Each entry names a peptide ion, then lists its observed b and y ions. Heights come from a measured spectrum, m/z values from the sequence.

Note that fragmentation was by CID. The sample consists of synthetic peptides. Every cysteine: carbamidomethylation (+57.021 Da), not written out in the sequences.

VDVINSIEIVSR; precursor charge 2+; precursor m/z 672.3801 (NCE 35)
215.103 5 b2
262.151 25 y2
314.171 29 b3
361.219 25 y3
427.255 20 b4
474.303 24 y4
515.798 2 y9²⁺
541.298 13 b5
565.332 10 y10²⁺
603.346 60 y5
622.846 3 y11²⁺
628.330 10 b6
716.430 27 y6
741.414 13 b7
803.462 38 y7
870.457 10 b8
917.505 100 y8
983.541 16 b9
1030.589 39 y9
1082.609 17 b10
1129.658 10 y10
1169.641 3 b11
1244.684 2 y11

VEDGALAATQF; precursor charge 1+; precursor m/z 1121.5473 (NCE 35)
395.193 1 y3
466.230 3 y4
472.204 1 b5
537.267 10 y5
585.288 7 b6
650.351 10 y6
656.325 26 b7
721.388 3 y7
727.362 45 b8
778.409 2 y8
828.410 29 b9
893.436 8 y9
956.468 100 b10

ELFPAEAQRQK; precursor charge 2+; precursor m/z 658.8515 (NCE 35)
243.134 8 b2
380.209 1 y6²⁺
390.202 3 b3
415.728 3 y7²⁺
431.272 5 y3
464.254 100 y8²⁺
537.788 67 y9²⁺
559.331 6 y4
594.330 9 y10²⁺
630.368 17 y5
687.335 2 b6
759.411 10 y6
830.448 7 y7
927.501 60 y8
1042.532 2 b9
1074.569 4 y9
1170.590 3 b10